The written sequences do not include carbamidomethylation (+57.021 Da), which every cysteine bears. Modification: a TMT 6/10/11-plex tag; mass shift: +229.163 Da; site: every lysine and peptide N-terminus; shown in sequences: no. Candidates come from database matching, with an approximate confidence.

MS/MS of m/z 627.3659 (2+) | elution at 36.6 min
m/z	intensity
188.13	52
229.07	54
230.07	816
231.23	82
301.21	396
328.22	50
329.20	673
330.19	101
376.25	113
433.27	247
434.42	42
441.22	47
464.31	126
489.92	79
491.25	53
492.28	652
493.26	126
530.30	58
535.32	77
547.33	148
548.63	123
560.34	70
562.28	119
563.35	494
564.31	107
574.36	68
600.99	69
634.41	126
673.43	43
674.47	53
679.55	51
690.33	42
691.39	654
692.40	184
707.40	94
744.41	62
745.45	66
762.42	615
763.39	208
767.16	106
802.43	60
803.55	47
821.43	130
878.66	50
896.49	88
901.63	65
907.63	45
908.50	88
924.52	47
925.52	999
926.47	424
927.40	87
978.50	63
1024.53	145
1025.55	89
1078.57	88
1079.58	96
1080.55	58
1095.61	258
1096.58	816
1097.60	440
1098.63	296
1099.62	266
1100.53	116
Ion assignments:
y1: 376.25
y2: 433.27
y3: 547.33
y4: 634.41
y5: 691.39
y6: 762.42
y7: 925.52
b1: 329.20
b2: 492.28
b3: 563.35
b5: 707.40
b6: 821.43
y3-NH3: 530.30
y5-H2O: 673.43
y6-H2O: 744.41
y6-NH3: 745.45
y7-H2O: 907.63
y7-NH3: 908.50
b5-NH3: 690.33
a1: 301.21
a2: 464.31
a3: 535.32
y2 M+1: 434.42
b2 M+1: 493.26
b3 M+1: 564.31
y5 M+1: 692.40
y6 M+1: 763.39
y7 M+1: 926.47
Suggested sequence: VYAGSNGK [confident]
Mods: only the fixed ones
Calculated mass: 1252.7181 Da
Backbone bonds with an ion: 7 of 7
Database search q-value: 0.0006
Observed mass: 1252.717 Da
Stretches of unproven order: none

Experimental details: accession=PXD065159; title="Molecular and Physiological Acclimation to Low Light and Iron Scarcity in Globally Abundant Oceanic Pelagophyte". The sample material stems from Pelagomonas calceolata. The study examines how the marine pelagophyte Pelagomonas calceolata acclimates to combined iron and light limitation. Cultures grown at high or low light and iron replete, deplete, or iron-resupplied were sampled at day and night for TMT-labelled proteomics, pooled into five TMT 10-plex sets with internal reference channels and fractionated by high-pH chromatography. Recorded for this sample: strain: CCMP1756; material: cells; medium: Aquil synthetic seawater; mixed conditions: iron replete, deplete and resupply at high and low light, day and night, plus pooled reference; fraction: 4. Protein digestion was performed with trypsin. Fragment spectra were generated by CID and measured on LTQ Orbitrap Velos. Expect fragment mass errors of up to 0.5 m/z.